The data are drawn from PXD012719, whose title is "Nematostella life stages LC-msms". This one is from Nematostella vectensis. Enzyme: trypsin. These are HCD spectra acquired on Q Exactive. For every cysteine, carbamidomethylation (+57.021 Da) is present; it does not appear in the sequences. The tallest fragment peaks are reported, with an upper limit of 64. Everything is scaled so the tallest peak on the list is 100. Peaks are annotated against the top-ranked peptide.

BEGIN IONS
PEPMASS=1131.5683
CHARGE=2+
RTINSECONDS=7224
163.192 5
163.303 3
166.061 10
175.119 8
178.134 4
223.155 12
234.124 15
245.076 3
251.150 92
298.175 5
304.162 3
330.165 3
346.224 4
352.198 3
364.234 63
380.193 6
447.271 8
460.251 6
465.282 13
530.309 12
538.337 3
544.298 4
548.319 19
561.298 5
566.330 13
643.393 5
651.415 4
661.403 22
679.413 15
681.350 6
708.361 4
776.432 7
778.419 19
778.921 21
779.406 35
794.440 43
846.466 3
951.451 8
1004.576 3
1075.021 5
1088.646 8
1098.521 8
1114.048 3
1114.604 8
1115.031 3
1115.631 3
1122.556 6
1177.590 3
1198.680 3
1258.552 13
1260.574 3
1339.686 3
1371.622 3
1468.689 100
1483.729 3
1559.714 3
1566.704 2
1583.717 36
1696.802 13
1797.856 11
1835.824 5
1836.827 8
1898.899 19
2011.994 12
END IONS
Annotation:
* 175.119 = y1 +R
* 304.162 = y2 +E
* 460.251 = y4 +GV
* 561.298 = y5 +T
* 708.361 = y6 +F
* 779.406 = y7 +A
* 951.451 = y9 +GD
* 1098.521 = y10 +F
* 1258.552 = y11 +C
* 1468.689 = y13 +PI
* 1583.717 = y14 +D
* 1696.802 = y15 +I
* 1797.856 = y16 +T
* 1898.899 = y17 +T
* 2011.994 = y18 +L
* 1075.021 = y19++ +H
* 251.150 = b2 +LH
* 364.234 = b3 +L
* 465.282 = b4 +T
* 566.330 = b5 +T
* 679.413 = b6 +I
* 794.440 = b7 +D
* 1004.576 = b9 +PI
* 1483.729 = b13
* 346.224 = b3-H2O
* 447.271 = b4-H2O
* 548.319 = b5-H2O
* 661.403 = b6-H2O
* 776.432 = b7-H2O
* 223.155 = a2
* 538.337 = a5
* 651.415 = a6
* 1122.556 = precursor-H2O++
* 330.165 = internal-TID
* 352.198 = internal-HLT
Plausible peptides: {"LHLTTIDPICFGDAFTGVER": "very strong, 99%"}
Modified residues: only the fixed ones | Elemental formula: C101H156N26O31S | Precursor error: +3.1 ppm | Bond coverage: 16 of 19 | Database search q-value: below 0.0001 | Species: Nematostella vectensis | Residues the ladder does not order: P8-I9, G12-D13, G17-V18